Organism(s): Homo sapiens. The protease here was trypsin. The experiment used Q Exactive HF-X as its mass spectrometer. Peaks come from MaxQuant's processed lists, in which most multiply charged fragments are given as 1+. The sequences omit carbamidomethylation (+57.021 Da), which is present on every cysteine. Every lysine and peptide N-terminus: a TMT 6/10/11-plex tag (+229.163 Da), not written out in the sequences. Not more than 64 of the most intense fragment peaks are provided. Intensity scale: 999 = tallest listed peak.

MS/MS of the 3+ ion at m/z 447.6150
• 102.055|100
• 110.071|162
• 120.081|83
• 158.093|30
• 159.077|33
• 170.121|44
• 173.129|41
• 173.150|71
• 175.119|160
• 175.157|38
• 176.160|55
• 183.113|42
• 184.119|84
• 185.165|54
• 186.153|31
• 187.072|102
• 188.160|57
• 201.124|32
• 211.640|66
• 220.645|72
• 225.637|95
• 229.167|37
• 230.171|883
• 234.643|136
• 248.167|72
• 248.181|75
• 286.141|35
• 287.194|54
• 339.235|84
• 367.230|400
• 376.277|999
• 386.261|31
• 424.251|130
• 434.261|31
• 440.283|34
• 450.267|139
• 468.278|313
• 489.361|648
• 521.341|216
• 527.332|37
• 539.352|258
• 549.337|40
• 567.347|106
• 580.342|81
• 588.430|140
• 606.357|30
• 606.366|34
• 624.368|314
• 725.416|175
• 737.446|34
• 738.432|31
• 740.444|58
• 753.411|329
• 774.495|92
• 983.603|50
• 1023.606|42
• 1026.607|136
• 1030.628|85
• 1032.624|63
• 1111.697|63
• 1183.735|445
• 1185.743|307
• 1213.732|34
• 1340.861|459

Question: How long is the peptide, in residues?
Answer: Its length is 8 residues.

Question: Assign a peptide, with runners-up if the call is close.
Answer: HTVGEVIK
Conf.: 0.99
Not ruled out: nothing close

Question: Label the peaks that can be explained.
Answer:
376.277  y1
230.171  tag ion
489.361  y2
367.230  b1
753.411  b5
624.368  b4
468.278  b2
539.352  a3
725.416  a5
110.071  immonium H
588.430  y3
450.267  b2-H2O
234.643  b2++
567.347  b3
187.072  internal-GE
102.055  immonium E
225.637  b2-H2O++
774.495  y5
184.119  b1++
339.235  a1
183.113  internal-TV-H2O
173.129  internal-TV-CO
549.337  b3-H2O
286.141  internal-VGE
440.283  a2
159.077  internal-GE-CO
201.124  internal-TV
606.357  b4-H2O

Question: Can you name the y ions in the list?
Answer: y1, y2, y3 and y5.